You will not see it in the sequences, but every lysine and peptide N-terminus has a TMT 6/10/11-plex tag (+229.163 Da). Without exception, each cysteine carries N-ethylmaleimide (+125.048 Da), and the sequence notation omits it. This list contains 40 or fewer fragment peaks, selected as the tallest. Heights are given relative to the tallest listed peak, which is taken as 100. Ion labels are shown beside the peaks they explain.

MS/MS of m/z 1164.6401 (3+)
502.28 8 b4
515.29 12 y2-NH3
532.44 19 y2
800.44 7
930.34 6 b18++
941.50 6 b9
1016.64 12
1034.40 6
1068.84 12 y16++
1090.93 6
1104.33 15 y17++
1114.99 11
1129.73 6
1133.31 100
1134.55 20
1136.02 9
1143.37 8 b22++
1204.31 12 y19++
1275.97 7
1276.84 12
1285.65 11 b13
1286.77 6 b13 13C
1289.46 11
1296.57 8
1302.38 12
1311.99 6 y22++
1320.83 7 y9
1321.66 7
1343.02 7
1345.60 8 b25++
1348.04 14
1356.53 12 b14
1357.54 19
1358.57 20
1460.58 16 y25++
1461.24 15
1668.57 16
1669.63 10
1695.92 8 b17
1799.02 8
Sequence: AGGSAPEAAGSAEAPLQ[Deamidated]YSLLLQYLVGDKR
ID confidence: favoured, 75%
Not ruled out: AGGSAPEAAGSAEAPLQYSLLLQ[Deamidated]YLVGDKR, outside chance, 10%
These differ only in where the modification sits.
Observed mass: 3490.898 Da

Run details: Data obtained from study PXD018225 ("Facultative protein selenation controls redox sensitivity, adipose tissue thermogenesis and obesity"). Sample from Mus musculus. The proteins were cleaved with trypsin. MS/MS on LTQ Orbitrap Velos, fragmentation by CID. Fragment tolerance: 0.5 m/z.